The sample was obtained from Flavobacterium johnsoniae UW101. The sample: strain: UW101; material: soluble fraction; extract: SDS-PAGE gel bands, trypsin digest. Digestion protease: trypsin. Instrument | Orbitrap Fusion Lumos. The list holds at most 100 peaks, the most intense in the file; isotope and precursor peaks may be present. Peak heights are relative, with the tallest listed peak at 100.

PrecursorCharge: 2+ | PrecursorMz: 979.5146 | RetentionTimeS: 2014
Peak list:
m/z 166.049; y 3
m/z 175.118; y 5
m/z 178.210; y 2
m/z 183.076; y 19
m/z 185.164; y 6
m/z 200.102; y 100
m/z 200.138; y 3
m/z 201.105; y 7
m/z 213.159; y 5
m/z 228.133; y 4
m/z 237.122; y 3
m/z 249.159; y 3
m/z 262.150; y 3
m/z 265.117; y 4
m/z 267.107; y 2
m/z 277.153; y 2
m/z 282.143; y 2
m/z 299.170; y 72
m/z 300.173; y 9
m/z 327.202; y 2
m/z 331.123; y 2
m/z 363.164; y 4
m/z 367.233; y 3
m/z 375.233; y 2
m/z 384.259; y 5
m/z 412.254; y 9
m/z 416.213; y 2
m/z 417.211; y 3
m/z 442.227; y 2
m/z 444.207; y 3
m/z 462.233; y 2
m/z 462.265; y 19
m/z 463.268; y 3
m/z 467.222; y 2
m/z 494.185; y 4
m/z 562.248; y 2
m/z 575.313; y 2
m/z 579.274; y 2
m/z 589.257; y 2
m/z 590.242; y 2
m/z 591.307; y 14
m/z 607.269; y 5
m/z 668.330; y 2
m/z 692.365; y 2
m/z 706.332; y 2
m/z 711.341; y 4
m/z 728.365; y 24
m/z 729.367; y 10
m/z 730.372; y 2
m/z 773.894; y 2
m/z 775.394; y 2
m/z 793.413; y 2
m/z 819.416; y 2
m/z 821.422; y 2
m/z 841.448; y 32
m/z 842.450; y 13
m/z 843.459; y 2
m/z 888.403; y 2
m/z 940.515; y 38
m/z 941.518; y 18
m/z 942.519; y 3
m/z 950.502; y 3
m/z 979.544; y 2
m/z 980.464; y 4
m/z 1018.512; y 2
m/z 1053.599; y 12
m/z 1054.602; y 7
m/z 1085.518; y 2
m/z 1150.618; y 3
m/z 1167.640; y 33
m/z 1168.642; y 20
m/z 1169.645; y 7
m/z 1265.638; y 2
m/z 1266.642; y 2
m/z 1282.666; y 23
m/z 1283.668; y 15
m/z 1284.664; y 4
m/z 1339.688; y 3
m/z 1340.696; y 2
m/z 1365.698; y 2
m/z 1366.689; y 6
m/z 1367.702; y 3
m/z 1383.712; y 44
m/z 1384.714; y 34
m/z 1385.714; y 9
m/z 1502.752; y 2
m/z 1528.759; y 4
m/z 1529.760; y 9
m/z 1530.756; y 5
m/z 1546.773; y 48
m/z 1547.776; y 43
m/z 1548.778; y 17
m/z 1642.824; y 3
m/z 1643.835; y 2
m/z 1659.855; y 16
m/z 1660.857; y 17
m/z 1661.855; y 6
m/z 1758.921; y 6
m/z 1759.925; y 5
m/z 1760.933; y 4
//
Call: AQVIYTDNIVLHESLSR
ID confidence: 0.99
Mods: none
Formula: C86H140N24O28
Theoretical neutral mass: 1957.0269 Da
Precursor mass error: -6.2 ppm
Bonds covered: 15 of 16
Protein: Glycosyl transferase family 2 (Fjoh_2516, A5FGX8)
Position in protein: 180-196
Precursor neutral mass: 1957.015 Da
Order not fixed by the main ion series: A1-Q2
Marked peaks: 175.118: y1, 183.076: b2-NH3, 185.164: int VI-CO, 200.102: b2, 200.138: int QV-CO, 201.105: b2 M+1, 213.159: int VI, 228.133: int QV, 237.122: int YT-CO, 249.159: int IY-CO, 262.150: y2, 265.117: int YT, 267.107: int HE, 277.153: int IY, 282.143: b3-NH3, 299.170: b3, 300.173: b3 M+1, 327.202: int NIV, 331.123: int TDN, 375.233: y3, 384.259: a4, 412.254: b4, 442.227: int DNIV, 444.207: int TDNI, 462.265: y4, 463.268: y4 M+1, 467.222: int LHES, 494.185: int YTDN, 575.313: b5, 591.307: y5, 692.365: y12++, 711.341: y6-NH3, 728.365: y6, 729.367: y6 M+1, 730.372: y6 M+2, 773.894: y13++, 821.422: y14-H2O++, 841.448: y7, 842.450: y7 M+1, 843.459: y7 M+2, 888.403: b8-NH3, 940.515: y8, 941.518: y8 M+1, 942.519: y8 M+2, 1018.512: b9, 1053.599: y9, 1054.602: y9 M+1, 1150.618: y10-NH3, 1167.640: y10, 1168.642: y10 M+1, 1169.645: y10 M+2, 1265.638: y11-NH3, 1266.642: y11-NH3 M+1, 1282.666: y11, 1283.668: y11 M+1, 1284.664: y11 M+2, 1365.698: y12-H2O, 1366.689: y12-NH3, 1367.702: y12-NH3 M+1, 1383.712: y12, 1384.714: y12 M+1, 1385.714: y12 M+2, 1528.759: y13-H2O, 1529.760: y13-NH3, 1530.756: y13-NH3 M+1, 1546.773: y13, 1547.776: y13 M+1, 1548.778: y13 M+2, 1642.824: y14-NH3, 1643.835: y14-NH3 M+1, 1659.855: y14, 1660.857: y14 M+1, 1661.855: y14 M+2, 1758.921: y15, 1759.925: y15 M+1, 1760.933: y15 M+2